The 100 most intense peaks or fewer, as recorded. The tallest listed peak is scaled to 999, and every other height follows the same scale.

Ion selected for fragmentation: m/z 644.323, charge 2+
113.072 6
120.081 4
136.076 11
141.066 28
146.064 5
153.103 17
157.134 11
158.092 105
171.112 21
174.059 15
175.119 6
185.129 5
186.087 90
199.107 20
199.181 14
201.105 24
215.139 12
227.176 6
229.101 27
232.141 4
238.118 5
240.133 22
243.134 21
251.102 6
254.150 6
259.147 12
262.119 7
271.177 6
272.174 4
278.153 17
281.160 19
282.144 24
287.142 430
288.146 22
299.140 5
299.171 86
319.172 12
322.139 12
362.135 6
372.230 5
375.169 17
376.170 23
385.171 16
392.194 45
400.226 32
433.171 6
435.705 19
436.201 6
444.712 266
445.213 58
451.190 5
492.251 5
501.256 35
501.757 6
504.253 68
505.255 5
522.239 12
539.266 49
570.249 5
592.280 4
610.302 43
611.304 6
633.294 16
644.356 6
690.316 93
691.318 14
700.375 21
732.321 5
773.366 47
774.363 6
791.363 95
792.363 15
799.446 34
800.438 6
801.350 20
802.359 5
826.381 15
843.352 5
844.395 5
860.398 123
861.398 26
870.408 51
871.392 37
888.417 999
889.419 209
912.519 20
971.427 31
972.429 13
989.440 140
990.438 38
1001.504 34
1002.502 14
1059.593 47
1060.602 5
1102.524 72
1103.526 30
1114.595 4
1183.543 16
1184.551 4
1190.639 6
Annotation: 175.119 y1; 232.141 y2; 319.172 y3; 504.253 y5; 633.294 y6; 690.316 y7; 791.363 y8; 888.417 y9; 444.712 y9^2+; 1001.504 y10; 501.256 y10^2+; 174.059 b1; 287.142 b2; 400.226 b3; 158.092 y1-NH3; 870.408 y9-H2O; 871.392 y9-NH3; 435.705 y9-H2O^2+; 436.201 y9-NH3^2+; 492.251 y10-H2O^2+; 146.064 a1; 259.147 a2; 372.230 a3; 171.112 internal-PT-CO; 186.087 internal-GQ; 199.107 internal-PT; 199.181 internal-LL-CO; 227.176 internal-LL; 385.171 internal-PTGE; 570.249 internal-PTGEGQ; 288.146 b2 isotope; 445.213 y9^2+ isotope; 501.757 y10^2+ isotope; 505.255 y5 isotope; 691.318 y7 isotope; 792.363 y8 isotope; 889.419 y9 isotope; 1002.502 y10 isotope
Proposed peptide: (+42.01)-MLLPTGEGQSGR 0.99
Modifications: acetylation on the N-terminus
Monoisotopic mass: 1286.6289 Da
Explained intensity: 68%
Bonds covered: 10 of 11
Protein: Methyl-CpG-binding domain protein 5 (MBD5, Q9P267)
Position in protein: 630-641
Residues whose order the peaks leave open: G8-Q9

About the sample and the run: Species sampled: Homo sapiens. Fragmentation used: HCD.